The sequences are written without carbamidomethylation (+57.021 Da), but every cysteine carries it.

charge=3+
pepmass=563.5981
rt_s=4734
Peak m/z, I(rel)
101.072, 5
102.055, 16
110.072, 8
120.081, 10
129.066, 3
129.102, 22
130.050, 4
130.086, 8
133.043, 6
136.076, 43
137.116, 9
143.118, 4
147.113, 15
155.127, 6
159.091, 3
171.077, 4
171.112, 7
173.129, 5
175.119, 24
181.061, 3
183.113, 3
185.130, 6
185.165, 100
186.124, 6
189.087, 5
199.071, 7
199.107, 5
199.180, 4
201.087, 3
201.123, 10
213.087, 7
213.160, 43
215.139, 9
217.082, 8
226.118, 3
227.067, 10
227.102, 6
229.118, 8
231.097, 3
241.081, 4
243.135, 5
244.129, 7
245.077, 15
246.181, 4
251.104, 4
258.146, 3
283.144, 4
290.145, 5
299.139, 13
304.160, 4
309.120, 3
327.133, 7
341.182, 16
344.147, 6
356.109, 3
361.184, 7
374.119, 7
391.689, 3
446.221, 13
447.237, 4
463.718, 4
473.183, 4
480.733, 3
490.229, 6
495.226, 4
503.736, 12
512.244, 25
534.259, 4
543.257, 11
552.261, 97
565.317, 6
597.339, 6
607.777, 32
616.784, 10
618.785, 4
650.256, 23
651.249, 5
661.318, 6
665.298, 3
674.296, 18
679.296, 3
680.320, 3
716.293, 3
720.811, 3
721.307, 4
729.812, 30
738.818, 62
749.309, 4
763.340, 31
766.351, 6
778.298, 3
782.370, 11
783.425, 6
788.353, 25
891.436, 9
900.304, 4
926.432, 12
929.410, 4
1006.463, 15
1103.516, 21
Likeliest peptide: IVEDEPN(+0.98)KICEADR
Conf.: firm
Modifications: deamidation on N7; Molecular formula: C69H113N19O28S; Monoisotopic mass: 1687.7723 Da; Precursor error: +0.1 ppm; Cleavages seen: 13 of 13; Protein: Exportin-2 (CSE1L, P55060); Precursor neutral mass: 1687.772 Da; Stretches of unproven order: none
Peak annotations: 102.055 is imm. E, 133.043 is imm. C(cam), 175.119 is y1, 185.165 is a2, 199.107 is internal EP-CO, 201.087 is internal EA, 201.123 is internal VE-CO, 213.087 is internal PN(+0.98), 213.160 is b2, 217.082 is internal ED-CO, 227.067 is internal ED-H2O, 227.102 is internal EP, 229.118 is internal VE, 244.129 is internal N(+0.98)K, 245.077 is internal ED, 290.145 is y2, 341.182 is internal PN(+0.98)K, 344.147 is internal VED, 356.109 is internal EDE-H2O, 361.184 is y3, 374.119 is internal EDE, 446.221 is y7++, 490.229 is y4, 495.226 is y8-NH3++, 503.736 is y8++, 543.257 is y9-H2O++, 552.261 is y9++, 607.777 is y10-H2O++, 616.784 is y10++, 650.256 is y5, 674.296 is y11++, 729.812 is y12-H2O++, 738.818 is y12++, 763.340 is y6, 788.353 is y13++, 891.436 is y7, 1006.463 is y8, 1103.516 is y9

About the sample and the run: Organism of origin: Homo sapiens. Protease: trypsin. Ion dissociation was performed by HCD.